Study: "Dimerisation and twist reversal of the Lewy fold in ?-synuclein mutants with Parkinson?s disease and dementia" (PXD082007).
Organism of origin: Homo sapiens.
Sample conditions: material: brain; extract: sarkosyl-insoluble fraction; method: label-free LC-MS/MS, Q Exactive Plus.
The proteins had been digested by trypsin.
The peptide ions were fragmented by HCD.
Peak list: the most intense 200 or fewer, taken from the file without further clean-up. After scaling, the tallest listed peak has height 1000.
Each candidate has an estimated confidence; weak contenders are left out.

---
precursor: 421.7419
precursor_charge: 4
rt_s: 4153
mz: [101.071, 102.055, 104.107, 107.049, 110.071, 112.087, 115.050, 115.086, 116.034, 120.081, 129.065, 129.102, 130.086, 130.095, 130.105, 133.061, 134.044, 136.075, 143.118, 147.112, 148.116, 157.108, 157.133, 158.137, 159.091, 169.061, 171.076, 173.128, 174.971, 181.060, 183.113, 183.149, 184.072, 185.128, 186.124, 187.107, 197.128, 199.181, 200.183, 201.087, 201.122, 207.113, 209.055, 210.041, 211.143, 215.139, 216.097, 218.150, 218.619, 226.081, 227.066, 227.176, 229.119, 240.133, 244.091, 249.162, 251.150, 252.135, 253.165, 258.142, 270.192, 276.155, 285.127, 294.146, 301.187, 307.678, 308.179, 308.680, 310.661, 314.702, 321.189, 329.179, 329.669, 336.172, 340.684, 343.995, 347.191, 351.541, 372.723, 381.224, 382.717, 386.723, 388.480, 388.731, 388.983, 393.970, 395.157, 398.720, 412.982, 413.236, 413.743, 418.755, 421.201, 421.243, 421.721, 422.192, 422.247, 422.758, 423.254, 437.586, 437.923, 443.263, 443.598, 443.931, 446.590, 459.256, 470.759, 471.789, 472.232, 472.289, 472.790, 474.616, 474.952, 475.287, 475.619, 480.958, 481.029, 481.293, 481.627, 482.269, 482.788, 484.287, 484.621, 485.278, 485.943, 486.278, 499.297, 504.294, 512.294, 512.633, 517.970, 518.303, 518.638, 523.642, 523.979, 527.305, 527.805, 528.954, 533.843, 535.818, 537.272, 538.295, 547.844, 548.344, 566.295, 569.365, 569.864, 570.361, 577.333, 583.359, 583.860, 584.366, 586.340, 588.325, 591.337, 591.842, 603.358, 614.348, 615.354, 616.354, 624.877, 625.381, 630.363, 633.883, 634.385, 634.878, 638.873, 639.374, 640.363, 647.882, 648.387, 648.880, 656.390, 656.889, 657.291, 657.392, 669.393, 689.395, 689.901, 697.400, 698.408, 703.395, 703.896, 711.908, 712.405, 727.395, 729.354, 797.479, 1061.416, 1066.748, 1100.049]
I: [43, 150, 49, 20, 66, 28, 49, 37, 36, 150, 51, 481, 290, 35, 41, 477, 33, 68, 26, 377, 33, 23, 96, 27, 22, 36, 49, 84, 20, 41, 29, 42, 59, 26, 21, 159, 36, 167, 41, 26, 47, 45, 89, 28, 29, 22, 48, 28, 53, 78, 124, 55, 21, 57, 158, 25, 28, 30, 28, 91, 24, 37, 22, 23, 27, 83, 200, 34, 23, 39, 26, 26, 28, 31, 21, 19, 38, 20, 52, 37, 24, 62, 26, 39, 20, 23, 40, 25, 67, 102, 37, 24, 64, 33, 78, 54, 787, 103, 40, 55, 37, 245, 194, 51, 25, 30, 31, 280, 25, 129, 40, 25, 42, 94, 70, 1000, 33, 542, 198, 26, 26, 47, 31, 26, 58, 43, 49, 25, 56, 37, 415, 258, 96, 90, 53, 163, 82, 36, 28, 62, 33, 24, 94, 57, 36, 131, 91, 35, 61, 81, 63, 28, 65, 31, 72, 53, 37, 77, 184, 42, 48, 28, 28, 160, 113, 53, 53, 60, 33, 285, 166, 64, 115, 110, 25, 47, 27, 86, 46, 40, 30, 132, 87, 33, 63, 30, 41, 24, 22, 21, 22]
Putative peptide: DQLRTQVVRLQAEK
Reliability: 99%
PTMs: none
Calculated mass: 1682.9428 Da
Intensity explained: 36%
Backbone bonds with an ion: 10 of 13
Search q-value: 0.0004
Protein's organism: Homo sapiens
Measured neutral mass: 1682.938 Da
Identified fragments: 147.112 -> y1 | 276.155 -> y2 | 347.191 -> y3 | 372.723 -> y6(2+) | 471.789 -> y8(2+) | 535.818 -> y9(2+) | 586.340 -> y10(2+) | 443.263 -> y11(3+) | 480.958 -> y12(3+) | 523.642 -> y13(3+) | 244.091 -> b2 | 470.759 -> b8(2+) | 446.590 -> b11(3+) | 129.102 -> y1-18 | 130.086 -> y1-17 | 258.142 -> y2-18 | 527.305 -> y9-17(2+) | 577.333 -> y10-18(2+) | 226.081 -> b2-18 | 227.066 -> b2-17 | 216.097 -> a2 | 329.179 -> a3 | 485.278 -> int. RTQV | 499.297 -> int. QLRT | 101.071 -> Imm-Q | 102.055 -> Imm-E | 112.087 -> Imm-R-17 | 130.105 -> y1-18 iso1 | 148.116 -> y1 iso1 | 443.598 -> y11(3+) iso1 | 443.931 -> y11(3+) iso2 | 472.289 -> y8(2+) iso1 | 472.790 -> y8(2+) iso2 | 481.293 -> y12(3+) iso1 | 481.627 -> y12(3+) iso2 | 523.979 -> y13(3+) iso1 | 527.805 -> y9-17(2+) iso1